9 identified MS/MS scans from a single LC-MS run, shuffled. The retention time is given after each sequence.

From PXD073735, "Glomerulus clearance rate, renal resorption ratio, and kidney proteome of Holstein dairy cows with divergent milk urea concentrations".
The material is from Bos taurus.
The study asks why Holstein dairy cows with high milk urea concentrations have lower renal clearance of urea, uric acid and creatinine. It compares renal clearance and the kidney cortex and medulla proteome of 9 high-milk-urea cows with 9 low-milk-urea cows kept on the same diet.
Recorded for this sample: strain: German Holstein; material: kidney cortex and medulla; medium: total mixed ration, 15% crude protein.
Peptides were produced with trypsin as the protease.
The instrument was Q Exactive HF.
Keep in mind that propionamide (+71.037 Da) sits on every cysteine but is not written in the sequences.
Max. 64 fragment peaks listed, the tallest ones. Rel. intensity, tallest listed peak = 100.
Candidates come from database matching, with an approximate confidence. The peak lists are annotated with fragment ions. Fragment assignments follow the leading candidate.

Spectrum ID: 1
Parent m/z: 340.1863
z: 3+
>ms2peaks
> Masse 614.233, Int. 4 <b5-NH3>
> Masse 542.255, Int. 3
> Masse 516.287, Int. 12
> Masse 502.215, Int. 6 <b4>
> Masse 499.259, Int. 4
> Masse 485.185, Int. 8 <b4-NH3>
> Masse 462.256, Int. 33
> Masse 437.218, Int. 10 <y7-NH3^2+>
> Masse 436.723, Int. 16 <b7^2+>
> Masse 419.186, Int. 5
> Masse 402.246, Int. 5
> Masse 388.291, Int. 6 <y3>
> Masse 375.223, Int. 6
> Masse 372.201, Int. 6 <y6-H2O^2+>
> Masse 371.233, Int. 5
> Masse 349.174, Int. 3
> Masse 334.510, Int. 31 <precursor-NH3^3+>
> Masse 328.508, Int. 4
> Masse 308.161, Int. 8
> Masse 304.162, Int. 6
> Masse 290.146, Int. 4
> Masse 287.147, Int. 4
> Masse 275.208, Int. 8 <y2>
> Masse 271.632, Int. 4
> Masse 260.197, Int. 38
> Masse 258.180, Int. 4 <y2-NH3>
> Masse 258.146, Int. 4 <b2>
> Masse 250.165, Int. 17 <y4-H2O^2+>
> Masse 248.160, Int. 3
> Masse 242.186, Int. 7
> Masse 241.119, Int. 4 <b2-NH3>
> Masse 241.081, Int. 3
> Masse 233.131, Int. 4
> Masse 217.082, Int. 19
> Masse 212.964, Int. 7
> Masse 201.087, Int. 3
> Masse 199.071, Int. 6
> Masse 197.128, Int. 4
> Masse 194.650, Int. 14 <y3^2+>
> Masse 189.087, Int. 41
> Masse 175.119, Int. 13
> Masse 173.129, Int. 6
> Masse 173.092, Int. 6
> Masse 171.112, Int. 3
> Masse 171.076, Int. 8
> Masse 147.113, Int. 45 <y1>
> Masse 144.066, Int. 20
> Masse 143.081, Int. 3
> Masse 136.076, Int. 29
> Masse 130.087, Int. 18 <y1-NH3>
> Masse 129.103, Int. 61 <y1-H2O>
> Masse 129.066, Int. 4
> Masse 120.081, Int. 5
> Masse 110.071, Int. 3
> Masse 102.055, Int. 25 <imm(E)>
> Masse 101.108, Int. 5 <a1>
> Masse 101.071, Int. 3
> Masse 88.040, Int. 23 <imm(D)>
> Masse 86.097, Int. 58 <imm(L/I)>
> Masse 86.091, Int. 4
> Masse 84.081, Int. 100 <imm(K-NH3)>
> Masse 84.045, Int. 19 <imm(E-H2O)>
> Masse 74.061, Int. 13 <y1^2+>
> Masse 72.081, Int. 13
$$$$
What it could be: {"KEEDELKK": 0.95}
Recorded at 8.6 min

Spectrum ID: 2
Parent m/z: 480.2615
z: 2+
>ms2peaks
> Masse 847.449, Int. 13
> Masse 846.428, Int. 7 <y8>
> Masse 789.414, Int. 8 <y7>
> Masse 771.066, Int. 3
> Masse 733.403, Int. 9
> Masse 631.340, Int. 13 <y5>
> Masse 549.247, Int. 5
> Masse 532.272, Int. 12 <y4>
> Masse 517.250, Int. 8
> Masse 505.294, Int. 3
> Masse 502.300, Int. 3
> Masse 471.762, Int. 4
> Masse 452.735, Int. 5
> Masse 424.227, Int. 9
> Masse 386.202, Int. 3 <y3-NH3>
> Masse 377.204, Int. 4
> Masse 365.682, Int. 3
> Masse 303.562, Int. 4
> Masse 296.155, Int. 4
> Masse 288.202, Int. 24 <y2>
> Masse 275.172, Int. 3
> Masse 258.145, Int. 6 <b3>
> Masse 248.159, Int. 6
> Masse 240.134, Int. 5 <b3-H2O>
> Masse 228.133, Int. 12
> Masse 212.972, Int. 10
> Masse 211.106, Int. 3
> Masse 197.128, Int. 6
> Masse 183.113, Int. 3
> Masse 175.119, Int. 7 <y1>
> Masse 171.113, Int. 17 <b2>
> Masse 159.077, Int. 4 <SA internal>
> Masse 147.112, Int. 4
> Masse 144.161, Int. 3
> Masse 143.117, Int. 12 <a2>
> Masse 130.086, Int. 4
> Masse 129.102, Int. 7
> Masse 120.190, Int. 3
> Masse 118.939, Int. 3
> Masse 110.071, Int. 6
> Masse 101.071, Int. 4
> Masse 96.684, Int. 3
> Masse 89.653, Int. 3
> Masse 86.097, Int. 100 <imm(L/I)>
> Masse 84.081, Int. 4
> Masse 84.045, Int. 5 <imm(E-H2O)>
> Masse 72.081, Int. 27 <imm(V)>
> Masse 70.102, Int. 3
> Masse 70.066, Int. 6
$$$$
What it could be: {"LGSAVEDLR": 0.99}
Recorded at 35.3 min

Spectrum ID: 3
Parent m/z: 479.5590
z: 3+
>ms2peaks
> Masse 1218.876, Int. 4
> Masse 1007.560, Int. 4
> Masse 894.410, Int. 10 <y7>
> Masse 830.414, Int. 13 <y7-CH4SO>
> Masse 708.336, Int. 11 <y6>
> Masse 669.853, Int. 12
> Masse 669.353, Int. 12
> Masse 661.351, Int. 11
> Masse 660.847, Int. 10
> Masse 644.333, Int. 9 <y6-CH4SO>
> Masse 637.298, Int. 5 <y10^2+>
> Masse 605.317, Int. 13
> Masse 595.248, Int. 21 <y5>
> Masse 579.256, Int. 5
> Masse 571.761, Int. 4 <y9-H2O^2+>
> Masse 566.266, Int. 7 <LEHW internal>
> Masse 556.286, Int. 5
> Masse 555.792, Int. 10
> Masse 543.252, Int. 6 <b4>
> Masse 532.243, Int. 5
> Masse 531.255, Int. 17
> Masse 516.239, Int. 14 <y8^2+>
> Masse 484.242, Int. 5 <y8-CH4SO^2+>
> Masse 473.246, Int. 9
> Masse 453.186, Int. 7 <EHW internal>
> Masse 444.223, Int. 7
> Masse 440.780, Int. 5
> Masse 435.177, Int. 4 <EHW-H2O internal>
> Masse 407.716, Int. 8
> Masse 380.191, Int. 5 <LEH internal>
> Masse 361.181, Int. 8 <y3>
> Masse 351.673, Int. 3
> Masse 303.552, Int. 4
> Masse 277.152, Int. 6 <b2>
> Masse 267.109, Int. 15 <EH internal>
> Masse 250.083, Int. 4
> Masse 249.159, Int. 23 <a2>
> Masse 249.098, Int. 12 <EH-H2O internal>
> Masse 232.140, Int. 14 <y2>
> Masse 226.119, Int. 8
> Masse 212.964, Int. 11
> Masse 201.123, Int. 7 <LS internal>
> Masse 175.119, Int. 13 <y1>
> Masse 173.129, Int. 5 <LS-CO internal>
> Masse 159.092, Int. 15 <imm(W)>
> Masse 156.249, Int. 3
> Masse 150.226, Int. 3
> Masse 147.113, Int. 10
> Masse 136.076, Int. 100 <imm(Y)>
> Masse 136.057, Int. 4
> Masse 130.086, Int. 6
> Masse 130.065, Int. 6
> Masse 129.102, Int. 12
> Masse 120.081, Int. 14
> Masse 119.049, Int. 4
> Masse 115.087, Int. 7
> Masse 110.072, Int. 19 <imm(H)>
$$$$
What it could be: {"YLEHWLSM[+15.9949]EGR": 0.99}
Recorded at 55.5 min

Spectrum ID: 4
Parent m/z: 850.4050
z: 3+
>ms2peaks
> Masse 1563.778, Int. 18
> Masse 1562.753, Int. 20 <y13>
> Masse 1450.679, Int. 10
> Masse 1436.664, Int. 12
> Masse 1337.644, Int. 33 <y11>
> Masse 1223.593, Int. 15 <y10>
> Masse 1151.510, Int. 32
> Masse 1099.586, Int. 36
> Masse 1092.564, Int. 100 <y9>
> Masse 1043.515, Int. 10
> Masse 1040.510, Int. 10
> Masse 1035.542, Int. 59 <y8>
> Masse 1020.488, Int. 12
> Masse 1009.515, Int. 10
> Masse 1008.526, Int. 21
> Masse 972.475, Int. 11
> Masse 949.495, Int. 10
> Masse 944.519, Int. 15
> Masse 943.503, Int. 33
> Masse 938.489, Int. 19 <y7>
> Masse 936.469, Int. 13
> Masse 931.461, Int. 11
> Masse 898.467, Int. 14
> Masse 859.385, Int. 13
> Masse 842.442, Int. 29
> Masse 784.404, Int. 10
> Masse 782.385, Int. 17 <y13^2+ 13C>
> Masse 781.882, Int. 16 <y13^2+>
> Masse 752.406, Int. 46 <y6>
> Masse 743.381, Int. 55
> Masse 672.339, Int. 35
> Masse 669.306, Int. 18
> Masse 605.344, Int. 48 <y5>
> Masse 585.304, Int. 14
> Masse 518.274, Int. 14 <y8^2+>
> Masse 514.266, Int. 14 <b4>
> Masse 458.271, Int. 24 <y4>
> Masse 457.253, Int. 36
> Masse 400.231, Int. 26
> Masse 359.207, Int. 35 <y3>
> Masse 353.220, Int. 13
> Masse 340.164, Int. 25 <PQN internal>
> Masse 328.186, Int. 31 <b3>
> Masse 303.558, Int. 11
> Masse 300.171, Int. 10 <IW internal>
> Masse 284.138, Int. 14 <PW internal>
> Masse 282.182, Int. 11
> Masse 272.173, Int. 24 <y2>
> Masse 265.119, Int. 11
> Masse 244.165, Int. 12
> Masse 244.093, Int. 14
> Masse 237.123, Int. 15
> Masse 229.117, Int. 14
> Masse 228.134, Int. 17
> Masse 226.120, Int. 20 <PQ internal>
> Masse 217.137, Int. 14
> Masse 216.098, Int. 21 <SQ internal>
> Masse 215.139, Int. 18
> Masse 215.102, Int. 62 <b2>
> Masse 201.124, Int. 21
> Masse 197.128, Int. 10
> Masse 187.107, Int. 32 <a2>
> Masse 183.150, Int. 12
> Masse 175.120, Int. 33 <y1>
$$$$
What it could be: {"DVIWSQEEPQNMGPWFFVSPR": 0.99}
Recorded at 84.3 min

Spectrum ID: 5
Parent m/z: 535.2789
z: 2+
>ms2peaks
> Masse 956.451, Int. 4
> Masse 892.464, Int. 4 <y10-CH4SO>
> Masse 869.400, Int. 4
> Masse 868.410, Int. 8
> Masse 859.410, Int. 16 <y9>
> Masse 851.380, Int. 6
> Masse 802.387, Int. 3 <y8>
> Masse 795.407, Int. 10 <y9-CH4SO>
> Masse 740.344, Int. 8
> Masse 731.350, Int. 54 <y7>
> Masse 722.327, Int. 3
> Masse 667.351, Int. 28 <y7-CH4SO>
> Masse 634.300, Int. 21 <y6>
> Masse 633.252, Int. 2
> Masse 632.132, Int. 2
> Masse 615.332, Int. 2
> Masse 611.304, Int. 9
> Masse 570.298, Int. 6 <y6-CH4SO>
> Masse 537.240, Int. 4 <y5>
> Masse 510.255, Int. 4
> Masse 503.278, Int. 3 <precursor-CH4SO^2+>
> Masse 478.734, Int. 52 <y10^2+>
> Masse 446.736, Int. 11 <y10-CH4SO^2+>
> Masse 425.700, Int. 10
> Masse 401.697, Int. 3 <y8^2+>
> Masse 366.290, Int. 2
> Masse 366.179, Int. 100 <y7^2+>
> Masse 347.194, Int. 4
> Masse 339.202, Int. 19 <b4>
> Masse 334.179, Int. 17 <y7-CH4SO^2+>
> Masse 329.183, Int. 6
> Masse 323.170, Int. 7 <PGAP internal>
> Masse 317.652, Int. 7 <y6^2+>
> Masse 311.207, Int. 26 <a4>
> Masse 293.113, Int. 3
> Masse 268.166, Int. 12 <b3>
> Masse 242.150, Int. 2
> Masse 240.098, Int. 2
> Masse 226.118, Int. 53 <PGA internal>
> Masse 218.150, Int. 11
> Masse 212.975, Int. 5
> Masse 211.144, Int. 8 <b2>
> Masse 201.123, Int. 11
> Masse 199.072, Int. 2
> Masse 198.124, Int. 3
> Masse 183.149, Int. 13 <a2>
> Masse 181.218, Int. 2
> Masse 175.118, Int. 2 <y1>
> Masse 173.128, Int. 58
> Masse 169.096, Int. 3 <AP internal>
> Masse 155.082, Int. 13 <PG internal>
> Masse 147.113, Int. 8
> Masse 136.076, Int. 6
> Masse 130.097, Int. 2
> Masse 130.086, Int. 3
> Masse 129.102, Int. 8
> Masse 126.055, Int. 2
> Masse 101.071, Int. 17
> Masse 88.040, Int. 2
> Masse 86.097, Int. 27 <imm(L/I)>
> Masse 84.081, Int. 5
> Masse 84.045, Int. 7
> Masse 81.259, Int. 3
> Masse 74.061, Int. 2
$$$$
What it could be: {"IPGAPPASM[+15.9949]GR": 0.99}
Recorded at 24.0 min

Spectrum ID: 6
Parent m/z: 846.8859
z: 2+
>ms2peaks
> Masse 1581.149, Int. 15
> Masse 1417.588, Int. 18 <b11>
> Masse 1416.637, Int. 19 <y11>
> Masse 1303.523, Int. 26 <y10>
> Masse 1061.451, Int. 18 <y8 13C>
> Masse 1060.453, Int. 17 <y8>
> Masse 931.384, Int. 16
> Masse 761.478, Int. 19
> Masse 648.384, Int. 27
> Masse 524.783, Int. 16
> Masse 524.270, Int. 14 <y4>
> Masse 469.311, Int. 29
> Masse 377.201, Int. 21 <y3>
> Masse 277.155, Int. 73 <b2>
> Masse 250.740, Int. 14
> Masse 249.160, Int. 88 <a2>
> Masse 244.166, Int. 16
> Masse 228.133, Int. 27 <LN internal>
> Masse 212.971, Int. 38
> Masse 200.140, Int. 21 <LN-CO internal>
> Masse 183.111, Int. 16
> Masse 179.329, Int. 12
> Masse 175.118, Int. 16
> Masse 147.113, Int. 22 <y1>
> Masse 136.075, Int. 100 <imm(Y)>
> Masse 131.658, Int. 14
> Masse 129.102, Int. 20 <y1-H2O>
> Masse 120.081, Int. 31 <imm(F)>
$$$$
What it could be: {"YLLNEEEDYFTEK": 0.99}
Recorded at 65.7 min

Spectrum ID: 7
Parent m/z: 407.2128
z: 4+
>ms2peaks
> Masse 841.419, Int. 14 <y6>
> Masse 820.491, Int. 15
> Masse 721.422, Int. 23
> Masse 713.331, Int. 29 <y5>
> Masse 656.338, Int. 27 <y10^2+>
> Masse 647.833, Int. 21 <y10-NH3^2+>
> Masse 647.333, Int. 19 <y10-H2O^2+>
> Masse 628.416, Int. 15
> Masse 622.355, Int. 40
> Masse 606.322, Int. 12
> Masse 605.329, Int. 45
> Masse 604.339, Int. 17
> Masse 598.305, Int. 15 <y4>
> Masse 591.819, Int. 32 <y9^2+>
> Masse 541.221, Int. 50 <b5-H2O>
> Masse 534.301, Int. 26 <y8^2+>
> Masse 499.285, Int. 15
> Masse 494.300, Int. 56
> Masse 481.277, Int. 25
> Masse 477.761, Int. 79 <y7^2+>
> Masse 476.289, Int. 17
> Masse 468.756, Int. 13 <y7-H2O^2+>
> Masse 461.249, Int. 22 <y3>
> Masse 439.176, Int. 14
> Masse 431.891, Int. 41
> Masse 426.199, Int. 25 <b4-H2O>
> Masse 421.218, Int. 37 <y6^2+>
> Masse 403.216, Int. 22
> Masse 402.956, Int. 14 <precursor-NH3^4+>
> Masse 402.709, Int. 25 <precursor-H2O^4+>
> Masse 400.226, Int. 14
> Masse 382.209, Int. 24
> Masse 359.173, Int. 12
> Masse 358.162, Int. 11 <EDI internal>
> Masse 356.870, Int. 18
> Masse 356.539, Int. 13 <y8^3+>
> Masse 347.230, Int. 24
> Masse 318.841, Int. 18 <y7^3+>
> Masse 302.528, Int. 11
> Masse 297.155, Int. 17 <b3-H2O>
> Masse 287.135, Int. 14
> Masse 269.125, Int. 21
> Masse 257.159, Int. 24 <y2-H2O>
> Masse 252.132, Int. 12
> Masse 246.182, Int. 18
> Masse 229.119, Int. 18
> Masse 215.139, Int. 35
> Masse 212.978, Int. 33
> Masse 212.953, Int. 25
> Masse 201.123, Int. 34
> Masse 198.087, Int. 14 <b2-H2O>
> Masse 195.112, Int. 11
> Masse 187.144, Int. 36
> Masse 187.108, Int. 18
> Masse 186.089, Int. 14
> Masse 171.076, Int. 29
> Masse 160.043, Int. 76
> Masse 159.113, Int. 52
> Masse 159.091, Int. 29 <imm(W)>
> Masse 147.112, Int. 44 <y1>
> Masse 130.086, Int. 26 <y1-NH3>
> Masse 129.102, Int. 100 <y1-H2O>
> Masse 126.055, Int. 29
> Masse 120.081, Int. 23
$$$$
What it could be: {"QSVEDILKDHWQK": 0.99}
Recorded at 60.0 min

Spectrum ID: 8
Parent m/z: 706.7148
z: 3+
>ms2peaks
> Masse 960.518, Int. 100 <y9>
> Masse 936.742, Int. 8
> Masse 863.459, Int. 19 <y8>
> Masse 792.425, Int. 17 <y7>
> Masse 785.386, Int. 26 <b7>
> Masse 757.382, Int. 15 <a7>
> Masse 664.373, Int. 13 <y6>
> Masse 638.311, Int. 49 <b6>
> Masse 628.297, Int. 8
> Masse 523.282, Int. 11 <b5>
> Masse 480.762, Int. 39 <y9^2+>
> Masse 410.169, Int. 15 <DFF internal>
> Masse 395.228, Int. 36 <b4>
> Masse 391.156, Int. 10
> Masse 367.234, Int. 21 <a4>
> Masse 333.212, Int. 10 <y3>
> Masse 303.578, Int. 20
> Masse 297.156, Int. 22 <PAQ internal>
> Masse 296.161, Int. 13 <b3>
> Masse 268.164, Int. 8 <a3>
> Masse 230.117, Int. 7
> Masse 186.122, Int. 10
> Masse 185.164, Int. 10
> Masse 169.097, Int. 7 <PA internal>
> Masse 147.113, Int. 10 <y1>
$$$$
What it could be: {"[-17.0265]-QALVQDFFLLPAQSMISVK": 0.99}
Recorded at 88.7 min

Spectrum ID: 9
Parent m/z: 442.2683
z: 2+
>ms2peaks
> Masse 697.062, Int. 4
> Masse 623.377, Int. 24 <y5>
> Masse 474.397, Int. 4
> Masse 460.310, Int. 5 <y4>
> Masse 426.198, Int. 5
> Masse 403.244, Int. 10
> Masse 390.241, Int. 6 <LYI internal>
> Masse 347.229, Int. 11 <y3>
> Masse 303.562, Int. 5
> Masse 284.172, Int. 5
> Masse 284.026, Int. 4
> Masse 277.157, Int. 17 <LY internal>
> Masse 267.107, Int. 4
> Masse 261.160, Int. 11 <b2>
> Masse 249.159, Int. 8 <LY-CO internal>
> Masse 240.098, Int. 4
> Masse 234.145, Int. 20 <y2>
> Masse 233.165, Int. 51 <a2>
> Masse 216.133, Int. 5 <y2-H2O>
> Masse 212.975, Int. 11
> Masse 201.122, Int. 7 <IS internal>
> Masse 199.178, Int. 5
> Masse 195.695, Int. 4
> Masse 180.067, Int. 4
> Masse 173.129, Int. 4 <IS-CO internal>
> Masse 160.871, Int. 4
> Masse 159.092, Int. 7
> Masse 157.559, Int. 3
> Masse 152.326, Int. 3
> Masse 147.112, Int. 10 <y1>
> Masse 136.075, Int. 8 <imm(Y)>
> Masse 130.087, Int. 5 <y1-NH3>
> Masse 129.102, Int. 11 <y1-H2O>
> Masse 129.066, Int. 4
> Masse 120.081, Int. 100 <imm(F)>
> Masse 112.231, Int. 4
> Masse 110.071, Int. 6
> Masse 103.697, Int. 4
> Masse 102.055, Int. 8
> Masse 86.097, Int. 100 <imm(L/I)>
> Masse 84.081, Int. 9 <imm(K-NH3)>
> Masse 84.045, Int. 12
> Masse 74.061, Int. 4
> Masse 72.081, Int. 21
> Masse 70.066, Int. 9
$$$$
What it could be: {"FLYIISK": 0.99}
Recorded at 59.4 min